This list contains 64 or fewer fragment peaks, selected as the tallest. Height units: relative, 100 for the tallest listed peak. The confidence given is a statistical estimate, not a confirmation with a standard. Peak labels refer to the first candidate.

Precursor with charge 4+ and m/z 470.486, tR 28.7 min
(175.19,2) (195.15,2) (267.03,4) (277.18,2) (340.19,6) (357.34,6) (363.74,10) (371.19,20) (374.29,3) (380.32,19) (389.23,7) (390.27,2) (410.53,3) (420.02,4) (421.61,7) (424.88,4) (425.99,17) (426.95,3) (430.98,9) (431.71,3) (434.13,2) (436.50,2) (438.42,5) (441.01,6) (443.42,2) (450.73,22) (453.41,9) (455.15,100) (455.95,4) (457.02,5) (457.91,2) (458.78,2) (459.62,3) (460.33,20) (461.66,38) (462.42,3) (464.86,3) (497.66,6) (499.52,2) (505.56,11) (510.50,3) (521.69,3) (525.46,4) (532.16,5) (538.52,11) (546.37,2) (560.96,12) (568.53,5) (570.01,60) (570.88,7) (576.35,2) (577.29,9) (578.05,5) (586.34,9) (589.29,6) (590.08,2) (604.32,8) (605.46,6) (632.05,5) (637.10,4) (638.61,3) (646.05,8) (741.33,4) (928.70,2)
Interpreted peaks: 175.19 is y1 | 267.03 is b2 | 363.74 is y6++ | 371.19 is b6++ or y3-H2O | 380.32 is y10+++ | 389.23 is y3 | 390.27 is y3 isotope | 425.99 is y11+++ | 430.98 is b11+++ | 460.33 is y4 | 464.86 is y8++ | 505.56 is y13+++ | 538.52 is y14+++ | 560.96 is y10-H2O++ | 570.01 is y10++ | 577.29 is b10++ | 586.34 is b5-H2O | 589.29 is y5 | 604.32 is b5 | 741.33 is b6
Best match: [Formyl]-THVTHHPISDHEATLR, probability 0.40 or [Formyl]-THVTHHPLSDHEATLR, probability 0.40
I/L variants: identical fragment masses.

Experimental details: The sample analysed here came from Homo sapiens. Sample conditions: strain: JVM-3; material: cells; treatment: Siglec-7-Fc bait; extract: streptavidin pull-down of proximity-biotinylated proteins. Proteins were subjected to digestion with trypsin. Tandem mass spectra were obtained on LTQ Orbitrap Elite by means of CID fragmentation. Low-resolution MS/MS; allow 0.5 m/z on fragment masses.